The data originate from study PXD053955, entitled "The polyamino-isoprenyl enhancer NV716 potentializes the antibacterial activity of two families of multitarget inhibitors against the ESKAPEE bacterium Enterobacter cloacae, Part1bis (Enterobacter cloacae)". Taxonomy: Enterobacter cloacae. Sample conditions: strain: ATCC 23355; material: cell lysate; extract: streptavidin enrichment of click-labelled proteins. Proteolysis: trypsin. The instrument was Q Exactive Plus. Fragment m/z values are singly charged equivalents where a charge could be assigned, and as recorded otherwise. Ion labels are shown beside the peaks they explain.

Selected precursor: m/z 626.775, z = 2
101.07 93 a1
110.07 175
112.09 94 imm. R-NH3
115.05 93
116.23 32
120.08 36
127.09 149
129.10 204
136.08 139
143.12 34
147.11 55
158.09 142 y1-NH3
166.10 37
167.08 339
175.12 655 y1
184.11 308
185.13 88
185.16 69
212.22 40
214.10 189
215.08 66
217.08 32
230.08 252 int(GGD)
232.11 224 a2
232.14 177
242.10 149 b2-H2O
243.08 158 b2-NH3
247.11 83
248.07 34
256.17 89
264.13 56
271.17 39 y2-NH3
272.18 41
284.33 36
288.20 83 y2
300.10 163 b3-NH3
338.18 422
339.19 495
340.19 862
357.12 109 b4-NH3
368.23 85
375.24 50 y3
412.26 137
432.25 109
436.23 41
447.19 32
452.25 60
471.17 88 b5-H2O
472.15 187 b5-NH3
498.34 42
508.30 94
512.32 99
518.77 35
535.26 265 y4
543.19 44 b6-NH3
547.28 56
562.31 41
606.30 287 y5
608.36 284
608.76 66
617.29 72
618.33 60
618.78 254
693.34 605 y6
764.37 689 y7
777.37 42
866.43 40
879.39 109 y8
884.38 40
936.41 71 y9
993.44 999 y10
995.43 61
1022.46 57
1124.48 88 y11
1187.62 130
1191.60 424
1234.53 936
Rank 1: QMGGDASAC[+57.0215]SLR 99%
Molecular formula: C47H81N17O19S2 | Share of listed intensity explained: 42% | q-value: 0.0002 | Neutral mass: 1251.535 Da | Order not shown by the fragments: none